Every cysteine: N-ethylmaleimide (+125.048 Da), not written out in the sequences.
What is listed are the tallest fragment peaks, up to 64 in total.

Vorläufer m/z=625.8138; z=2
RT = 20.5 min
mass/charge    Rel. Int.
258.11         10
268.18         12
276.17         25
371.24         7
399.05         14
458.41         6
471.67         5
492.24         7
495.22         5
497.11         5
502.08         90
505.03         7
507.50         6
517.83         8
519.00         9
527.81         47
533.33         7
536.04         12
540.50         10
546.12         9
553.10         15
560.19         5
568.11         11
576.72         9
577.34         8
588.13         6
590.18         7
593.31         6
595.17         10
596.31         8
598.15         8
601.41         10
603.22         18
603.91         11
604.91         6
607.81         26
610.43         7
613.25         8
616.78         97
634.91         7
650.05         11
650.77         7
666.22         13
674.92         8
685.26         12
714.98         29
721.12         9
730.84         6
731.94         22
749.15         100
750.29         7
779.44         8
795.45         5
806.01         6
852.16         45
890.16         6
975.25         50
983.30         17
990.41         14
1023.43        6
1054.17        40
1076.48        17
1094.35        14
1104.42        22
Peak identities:
  749.15 b(7)
  616.78 p-H2O^2+
  502.08 y(4)
  975.25 b(9)
  527.81 y(9)^2+
  852.16 y(7)
  1054.17 y(9)
  714.98 y(6)
  276.17 y(2)
  1104.42 b(10)
  983.30 y(8)
  399.05 b(4)
  536.04 b(5)
  650.05 b(6)
  492.24 y(8)^2+
  750.29 b(7) iso1
Proposed peptide: PVAMHNVPEEK, 0.99
Elemental formula: C54H87N15O17S | Precursor error: +0.4 ppm | Intensity explained: 58% | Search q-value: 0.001 | Peptide ends: one end was not made by the enzyme | Stretches of unproven order: P1-V2, P8-E9

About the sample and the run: Digestion was done with trypsin. Fragment spectra were generated by CID and measured on Orbitrap Fusion Lumos. Fragment tolerance: 0.5 m/z.